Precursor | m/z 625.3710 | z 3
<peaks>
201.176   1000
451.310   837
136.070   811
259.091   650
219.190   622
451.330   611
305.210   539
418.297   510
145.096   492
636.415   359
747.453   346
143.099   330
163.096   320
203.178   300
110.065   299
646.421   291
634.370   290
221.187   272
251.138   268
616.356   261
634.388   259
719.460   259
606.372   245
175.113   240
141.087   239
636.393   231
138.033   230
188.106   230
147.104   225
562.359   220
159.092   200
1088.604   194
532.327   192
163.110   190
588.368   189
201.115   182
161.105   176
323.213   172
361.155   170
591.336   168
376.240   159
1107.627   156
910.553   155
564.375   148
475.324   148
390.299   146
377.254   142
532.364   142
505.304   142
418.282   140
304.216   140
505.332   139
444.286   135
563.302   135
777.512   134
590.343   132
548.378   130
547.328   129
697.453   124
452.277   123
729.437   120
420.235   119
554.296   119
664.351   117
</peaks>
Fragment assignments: 451.310: y1 | 636.393: y3 | 418.297: b1 | 634.370: b3 | 747.453: b4 | 562.359: y2-17 | 616.356: b3-18 | 729.437: b4-18 | 390.299: a1 | 606.372: a3 | 719.460: a4 | 305.210: tag ion
Possible sequences:
  [iTRAQ8plex]-LESIYNTIGQK[iTRAQ8plex], probability 99%
PTMs: an iTRAQ 8-plex tag on the N-terminus and an iTRAQ 8-plex tag on K11 | Formula: C70[13C]14H140N20[15N]2O25 | Calculated mass: 1873.0770 Da | Precursor error: +7.5 ppm | Cleavages seen: 5 of 10 | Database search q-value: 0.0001 | Order taken from the database: E2-S3, Y5-I8, G9-Q10

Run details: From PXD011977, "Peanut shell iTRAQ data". This sample is of Arachis hypogaea origin. The proteins had been digested by trypsin. The mass spectrometer used for acquisition was TripleTOF 5600.